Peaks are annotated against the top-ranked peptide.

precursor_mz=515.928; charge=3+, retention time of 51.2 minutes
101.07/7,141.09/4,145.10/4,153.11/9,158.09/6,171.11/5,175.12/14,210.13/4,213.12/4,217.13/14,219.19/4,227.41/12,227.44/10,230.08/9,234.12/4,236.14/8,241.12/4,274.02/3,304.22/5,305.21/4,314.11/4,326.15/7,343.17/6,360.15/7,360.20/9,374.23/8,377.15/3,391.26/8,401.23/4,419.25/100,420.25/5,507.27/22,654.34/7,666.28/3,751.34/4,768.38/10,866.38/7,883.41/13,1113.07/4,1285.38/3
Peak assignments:
- y1 +R, 175.12
- y3 +GQ, 360.20
- y4 +F, 507.27
- y5 +F, 654.34
- y6 +N, 768.38
- y7 +D, 883.41
- b1 +[iTRAQ8plex]-N, 419.25
- y1-NH3, 158.09
- y3-NH3, 343.17
- y6-NH3, 751.34
- y7-NH3, 866.38
- a1, 391.26
- internal-DN, 230.08
- internal-FDN, 377.15
- Q immonium, 101.07
Peptide matches:
1. [iTRAQ8plex]-NPFDNFFGQR, 99%
Modified residues: an iTRAQ 8-plex tag on the N-terminus
Elemental formula: C64[13C]7H100N19[15N]O19
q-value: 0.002
Precursor neutral mass: 1544.762 Da
Residues the ladder does not order: P2-F3, G8-Q9

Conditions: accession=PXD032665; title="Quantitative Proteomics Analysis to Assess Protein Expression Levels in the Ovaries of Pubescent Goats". The sample derives from Capra hircus. Recorded for this sample: strain: Anhui white goat; material: ovary; itraq mix: prepubertal and pubertal ovaries. Digestion: trypsin. MS used: Q Exactive HF.